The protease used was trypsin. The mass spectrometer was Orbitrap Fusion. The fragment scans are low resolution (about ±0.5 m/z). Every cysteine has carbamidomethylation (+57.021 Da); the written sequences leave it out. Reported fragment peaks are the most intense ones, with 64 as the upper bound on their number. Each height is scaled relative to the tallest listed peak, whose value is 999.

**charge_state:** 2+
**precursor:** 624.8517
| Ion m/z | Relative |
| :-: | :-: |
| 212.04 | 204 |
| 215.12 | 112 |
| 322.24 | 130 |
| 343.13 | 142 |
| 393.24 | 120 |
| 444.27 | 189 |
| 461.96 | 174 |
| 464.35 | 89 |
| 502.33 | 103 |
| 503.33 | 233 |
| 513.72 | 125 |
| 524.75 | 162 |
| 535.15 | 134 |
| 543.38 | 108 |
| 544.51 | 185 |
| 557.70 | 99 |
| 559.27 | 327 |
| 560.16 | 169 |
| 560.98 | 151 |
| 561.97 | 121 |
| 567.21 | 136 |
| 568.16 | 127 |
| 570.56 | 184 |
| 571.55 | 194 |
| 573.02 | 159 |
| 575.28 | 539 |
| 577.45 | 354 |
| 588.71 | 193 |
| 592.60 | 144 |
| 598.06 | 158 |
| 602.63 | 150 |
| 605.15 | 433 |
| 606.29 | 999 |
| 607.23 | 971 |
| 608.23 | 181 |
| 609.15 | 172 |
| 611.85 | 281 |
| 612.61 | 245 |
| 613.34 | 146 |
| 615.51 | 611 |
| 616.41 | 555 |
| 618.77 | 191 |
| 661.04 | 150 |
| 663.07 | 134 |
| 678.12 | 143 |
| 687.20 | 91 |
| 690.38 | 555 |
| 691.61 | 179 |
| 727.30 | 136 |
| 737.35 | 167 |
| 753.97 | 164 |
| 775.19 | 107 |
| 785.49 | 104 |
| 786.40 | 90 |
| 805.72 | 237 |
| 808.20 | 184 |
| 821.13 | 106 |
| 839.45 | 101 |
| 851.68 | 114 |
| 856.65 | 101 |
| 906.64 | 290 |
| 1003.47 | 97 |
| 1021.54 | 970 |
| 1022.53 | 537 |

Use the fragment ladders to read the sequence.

Precursor at m/z 624.8517 and 2+, hence neutral mass 1247.689 Da.

Here is the y series, read from the C-terminus and starting from water plus a proton (19.018):
y2 322.24: +303.22 = a gap that could be F + R, or M(+15.99) + R
y3 393.24: +71.00 = A
y4 464.35: +71.11 = A
y5 577.45: +113.10 = L/I
y6 690.38: +112.93 = L/I
y8 906.64: +216.26 = a gap that could be D + T, or E + S
y9 1021.54: +114.90 = D
Remaining mass between the last y ion and MH+: 227.16 = a gap that could be A + R, or K/Q + V, or L/I + N

b-ion ladder, read starting at the N-terminus, from a single proton (1.007):
b 343.13: +342.12 = a gap that could be R + W
b 444.27: +101.14 = T
b 559.27: +115.00 = D
b 785.49: +226.22 = a gap that could be E + P, or L/I + L/I
b 856.65: +71.16 = A
Spacing between the final b ion and MH+ minus water: 374.04 = residues left unassigned

The steps fix <gap 227.16>DTDLLAA<gap 303.22>, where a mass stands for residues that they leave open. Each L may be isoleucine.

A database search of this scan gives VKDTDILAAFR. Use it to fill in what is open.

VK accounts for the 227.16 gap (calc. 227.163).
FR accounts for the 303.22 gap (calc. 303.170).
Total: 1247.687 Da calculated, 1247.689 Da from the precursor.

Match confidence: confident, 99%
Annotated peaks:
y2 322.24
y3 393.24
y4 464.35
y5 577.45
y6 690.38
y8 906.64
y9 1021.54
y10++ 575.28
b3 343.13
b4 444.27
b5 559.27
b7 785.49
b8 856.65
b8-NH3 839.45
parent-H2O++ 615.51
y9 13C 1022.53